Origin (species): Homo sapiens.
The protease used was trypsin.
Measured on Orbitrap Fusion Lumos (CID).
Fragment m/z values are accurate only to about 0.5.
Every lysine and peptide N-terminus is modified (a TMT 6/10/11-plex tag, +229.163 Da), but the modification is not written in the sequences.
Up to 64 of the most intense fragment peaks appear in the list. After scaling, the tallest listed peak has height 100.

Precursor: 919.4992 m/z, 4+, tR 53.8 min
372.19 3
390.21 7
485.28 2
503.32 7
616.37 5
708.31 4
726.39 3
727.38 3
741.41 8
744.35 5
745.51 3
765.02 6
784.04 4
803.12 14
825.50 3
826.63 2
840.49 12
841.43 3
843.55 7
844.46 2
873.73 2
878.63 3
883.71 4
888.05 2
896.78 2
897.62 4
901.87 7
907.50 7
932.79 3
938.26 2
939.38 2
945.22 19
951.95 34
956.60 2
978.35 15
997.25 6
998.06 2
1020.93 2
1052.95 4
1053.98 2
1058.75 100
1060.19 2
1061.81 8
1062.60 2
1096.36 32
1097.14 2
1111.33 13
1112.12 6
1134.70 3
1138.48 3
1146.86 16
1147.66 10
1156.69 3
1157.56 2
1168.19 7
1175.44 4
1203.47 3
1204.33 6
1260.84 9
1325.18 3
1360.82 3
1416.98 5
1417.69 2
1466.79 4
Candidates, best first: {"VIVVWVGTNNHENTAEEVAGGIEAIVQLINTR": 0.99}
Formula: C159[13C]4H265N44[15N]O51
Calculated mass: 3673.9631 Da
Mass error: +1.3 ppm
Matched intensity: 21%
Bond coverage: 11 of 31
Organism: Homo sapiens
Observed mass: 3673.968 Da
Annotated peaks: 390.21 [y(3) +NTR], 503.32 [y(4) +I], 616.37 [y(5) +L], 744.35 [y(6) +Q], 843.55 [y(7) +V], 956.60 [y(8) +I], 1156.69 [y(10) +EA], 997.25 [b(16)^2+], 1061.81 [b(17)^2+ +E], 1111.33 [b(18)^2+ +V], 1146.86 [b(19)^2+ +A], 372.19 [y(3)-18], 485.28 [y(4)-18], 726.39 [y(6)-18], 727.38 [y(6)-17], 825.50 [y(7)-18], 745.51 [y(6) isotope], 844.46 [y(7) isotope], 1157.56 [y(10) isotope]